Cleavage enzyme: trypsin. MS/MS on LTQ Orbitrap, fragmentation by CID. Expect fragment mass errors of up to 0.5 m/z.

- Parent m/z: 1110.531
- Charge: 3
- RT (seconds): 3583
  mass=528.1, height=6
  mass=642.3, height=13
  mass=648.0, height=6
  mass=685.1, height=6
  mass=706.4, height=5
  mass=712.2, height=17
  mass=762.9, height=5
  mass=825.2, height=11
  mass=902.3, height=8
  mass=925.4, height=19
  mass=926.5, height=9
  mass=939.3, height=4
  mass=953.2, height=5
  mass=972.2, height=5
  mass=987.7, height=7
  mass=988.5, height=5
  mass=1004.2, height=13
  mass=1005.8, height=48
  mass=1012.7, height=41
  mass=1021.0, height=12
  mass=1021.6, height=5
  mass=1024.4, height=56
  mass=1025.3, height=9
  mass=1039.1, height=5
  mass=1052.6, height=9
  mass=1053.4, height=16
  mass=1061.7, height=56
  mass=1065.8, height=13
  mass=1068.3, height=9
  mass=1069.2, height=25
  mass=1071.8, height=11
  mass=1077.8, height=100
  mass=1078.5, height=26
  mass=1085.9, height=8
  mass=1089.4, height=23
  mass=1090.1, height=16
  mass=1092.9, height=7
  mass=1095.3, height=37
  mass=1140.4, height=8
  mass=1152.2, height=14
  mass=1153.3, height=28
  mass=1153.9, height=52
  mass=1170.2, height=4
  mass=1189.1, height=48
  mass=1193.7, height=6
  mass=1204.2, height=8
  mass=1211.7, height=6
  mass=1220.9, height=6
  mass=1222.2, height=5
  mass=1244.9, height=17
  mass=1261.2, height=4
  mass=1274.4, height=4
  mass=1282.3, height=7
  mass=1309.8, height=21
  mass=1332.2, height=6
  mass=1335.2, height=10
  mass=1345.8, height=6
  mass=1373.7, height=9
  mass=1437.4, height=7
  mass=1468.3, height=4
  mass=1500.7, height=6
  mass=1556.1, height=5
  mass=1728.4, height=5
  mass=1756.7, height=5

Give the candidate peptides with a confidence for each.
[Acetyl]-ADEVALALQAAGS[Phospho]PSAAAAMEAASQPADEPLRK (98%)

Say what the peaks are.
528.1 = b5; 642.3 = y5; 706.4 = y13++; 712.2 = b7; 925.4 = y8; 926.5 = y8 M+1; 953.2 = b9; 1005.8 = y20++; 1024.4 = b10 or b21++; 1053.4 = y9; 1069.2 = y22-H3PO4++; 1077.8 = prec-H3PO4+++; 1078.5 = b11-NH3; 1089.4 = y21++; 1090.1 = b24-H3PO4++; 1095.3 = b23++ or b11; 1153.3 = y23++; 1189.1 = y24++; 1204.2 = y25-H3PO4++; 1309.8 = y26++

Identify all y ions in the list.
y5, y8, y9, y13, y20, y21, y23, y24 and y26.

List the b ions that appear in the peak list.
b5, b7 and b9.

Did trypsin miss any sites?
1; cleavage was missed after R32.